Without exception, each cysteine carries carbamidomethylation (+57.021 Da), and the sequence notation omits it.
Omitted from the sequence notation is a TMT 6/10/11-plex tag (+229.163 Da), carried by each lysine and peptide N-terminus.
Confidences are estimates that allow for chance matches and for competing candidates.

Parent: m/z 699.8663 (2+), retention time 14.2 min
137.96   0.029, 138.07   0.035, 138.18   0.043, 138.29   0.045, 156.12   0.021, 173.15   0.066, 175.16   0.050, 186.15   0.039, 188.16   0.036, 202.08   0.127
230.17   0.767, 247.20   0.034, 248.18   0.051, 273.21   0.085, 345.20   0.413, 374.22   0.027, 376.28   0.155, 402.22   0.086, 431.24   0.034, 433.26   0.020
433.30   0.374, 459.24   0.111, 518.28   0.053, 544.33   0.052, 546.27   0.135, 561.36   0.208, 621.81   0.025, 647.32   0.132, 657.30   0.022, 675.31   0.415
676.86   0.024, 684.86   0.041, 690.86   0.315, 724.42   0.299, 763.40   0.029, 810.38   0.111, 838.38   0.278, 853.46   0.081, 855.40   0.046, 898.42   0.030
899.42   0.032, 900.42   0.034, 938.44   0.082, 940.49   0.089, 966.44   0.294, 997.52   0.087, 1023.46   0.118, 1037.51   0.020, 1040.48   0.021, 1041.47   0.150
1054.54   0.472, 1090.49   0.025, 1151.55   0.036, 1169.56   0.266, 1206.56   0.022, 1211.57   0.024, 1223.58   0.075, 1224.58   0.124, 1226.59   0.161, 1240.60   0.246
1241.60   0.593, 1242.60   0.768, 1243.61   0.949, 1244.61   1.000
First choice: DGGSEYQGK - 0.99
PTMs: only the fixed ones; Formula: C54[13C]8H97N13[15N]2O21; Cleavages seen: 8 of 8; Protein match: Enolase (eno, A0AAD0YXQ1); Measured neutral mass: 1397.718 Da
Assignments:
m/z 376.28: y1
m/z 433.30: y2
m/z 561.36: y3
m/z 724.42: y4
m/z 853.46: y5
m/z 940.49: y6
m/z 997.52: y7
m/z 1054.54: y8
m/z 345.20: b1
m/z 402.22: b2
m/z 459.24: b3
m/z 546.27: b4
m/z 675.31: b5
m/z 838.38: b6
m/z 966.44: b7
m/z 1023.46: b8
m/z 544.33: y3-NH3
m/z 1037.51: y8-NH3
m/z 657.30: b5-H2O
m/z 374.22: a2
m/z 431.24: a3
m/z 518.28: a4
m/z 647.32: a5
m/z 810.38: a6
m/z 938.44: a7
m/z 690.86: precursor-H2O++
m/z 230.17: cleaved tag

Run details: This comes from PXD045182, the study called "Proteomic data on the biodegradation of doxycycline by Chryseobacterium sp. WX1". The sample comes from Chryseobacterium sp. P567. The sample: strain: WX1; material: cells; time: 24 h; medium: doxycycline degradation medium. Enzyme: trypsin. Mass spectrometer: Orbitrap Exploris 480. Fragmentation method: HCD.